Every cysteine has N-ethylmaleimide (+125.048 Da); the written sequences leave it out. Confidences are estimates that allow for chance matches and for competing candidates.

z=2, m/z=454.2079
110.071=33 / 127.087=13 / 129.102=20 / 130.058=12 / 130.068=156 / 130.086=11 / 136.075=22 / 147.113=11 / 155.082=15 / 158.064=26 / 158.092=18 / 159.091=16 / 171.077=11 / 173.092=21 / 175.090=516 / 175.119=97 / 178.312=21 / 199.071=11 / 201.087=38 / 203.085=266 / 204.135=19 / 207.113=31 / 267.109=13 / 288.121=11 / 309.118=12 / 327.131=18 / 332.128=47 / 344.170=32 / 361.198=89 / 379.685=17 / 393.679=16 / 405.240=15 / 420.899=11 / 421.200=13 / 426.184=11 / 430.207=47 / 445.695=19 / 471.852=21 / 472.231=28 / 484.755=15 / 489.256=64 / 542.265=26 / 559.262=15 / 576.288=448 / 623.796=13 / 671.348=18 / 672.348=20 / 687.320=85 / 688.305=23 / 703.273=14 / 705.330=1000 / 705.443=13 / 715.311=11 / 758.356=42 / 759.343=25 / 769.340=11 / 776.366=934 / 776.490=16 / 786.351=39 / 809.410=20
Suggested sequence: MAESQWR
Estimated confidence: firm, 99%
Also possible: n/a
Mods: none
Chemical formula: C38H58N12O12S
Precursor error: -0.6 ppm
Share of listed intensity explained: 83%
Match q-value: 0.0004
Termini: one end was not made by the enzyme
Residues whose order the peaks leave open: none
Fragment ions: y1+ (175.119); y2+ (361.198); y3+ (489.256); y4+ (576.288); y5+ (705.330); y6+ (776.366); b2+ (203.085); b3+ (332.128); y1-NH3+ (158.092); y2-NH3+ (344.170); y3-NH3+ (472.231); y4-NH3+ (559.262); y5-H2O+ (687.320); y5-NH3+ (688.305); y6-H2O+ (758.356); y6-NH3+ (759.343); y6-H2O++ (379.685); a2+ (175.090); parent-NH3++ (445.695); int AE-CO (173.092); int AE (201.087); int AES (288.121); immonium W (159.091)

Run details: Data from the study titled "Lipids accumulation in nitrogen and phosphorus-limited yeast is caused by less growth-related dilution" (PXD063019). Species listed for the study: Yarrowia lipolytica and Rhodotorula toruloides. Experimental condition: strain: IFO0880; material: cells; method: label-free data-dependent acquisition, Orbitrap Fusion Lumos. For digestion, trypsin was used. Precursors were fragmented using HCD.